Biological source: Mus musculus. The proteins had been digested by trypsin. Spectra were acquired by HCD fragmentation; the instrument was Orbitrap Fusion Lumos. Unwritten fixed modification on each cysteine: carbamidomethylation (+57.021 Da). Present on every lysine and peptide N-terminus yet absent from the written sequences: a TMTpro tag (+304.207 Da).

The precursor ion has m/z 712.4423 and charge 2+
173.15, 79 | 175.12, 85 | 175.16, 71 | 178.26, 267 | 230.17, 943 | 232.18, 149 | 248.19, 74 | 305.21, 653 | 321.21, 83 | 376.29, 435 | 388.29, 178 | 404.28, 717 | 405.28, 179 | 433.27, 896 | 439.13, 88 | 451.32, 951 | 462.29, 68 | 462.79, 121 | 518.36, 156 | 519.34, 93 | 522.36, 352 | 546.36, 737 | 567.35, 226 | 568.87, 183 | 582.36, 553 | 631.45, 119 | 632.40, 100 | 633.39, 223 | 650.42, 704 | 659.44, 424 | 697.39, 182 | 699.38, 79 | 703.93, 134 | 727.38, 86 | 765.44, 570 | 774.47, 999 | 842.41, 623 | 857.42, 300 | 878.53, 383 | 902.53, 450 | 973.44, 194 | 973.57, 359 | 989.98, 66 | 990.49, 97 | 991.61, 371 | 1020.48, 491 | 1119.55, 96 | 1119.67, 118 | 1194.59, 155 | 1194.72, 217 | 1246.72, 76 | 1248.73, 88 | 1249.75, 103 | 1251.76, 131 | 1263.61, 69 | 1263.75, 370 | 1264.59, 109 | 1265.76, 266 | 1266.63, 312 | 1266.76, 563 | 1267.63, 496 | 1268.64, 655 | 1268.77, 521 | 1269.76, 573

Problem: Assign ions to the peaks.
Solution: 305.21 cleaved tag | 405.28 a1 | 433.27 b1 | 451.32 y1 | 518.36 a2 | 522.36 y2 | 546.36 b2 | 631.45 a3 | 632.40 y3-H2O | 633.39 y3-NH3 | 650.42 y3 | 659.44 b3 | 703.93 precursor-NH3²⁺ | 765.44 y4 | 774.47 b4 | 878.53 y5 | 902.53 b5 | 973.57 b6 | 991.61 y6

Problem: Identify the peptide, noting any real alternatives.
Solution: QLIDQAK
How sure: 99%
Could also be: none found

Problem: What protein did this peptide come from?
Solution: Copper homeostasis protein cutC homolog (Cutc, Q9D8X1), residues 186 to 192.

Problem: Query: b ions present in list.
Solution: b1, b2, b3, b4, b5 and b6.

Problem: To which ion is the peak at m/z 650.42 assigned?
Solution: m/z: 650.42 | Ion: y3 | Description: the last 3 residues (QAK), charge 1+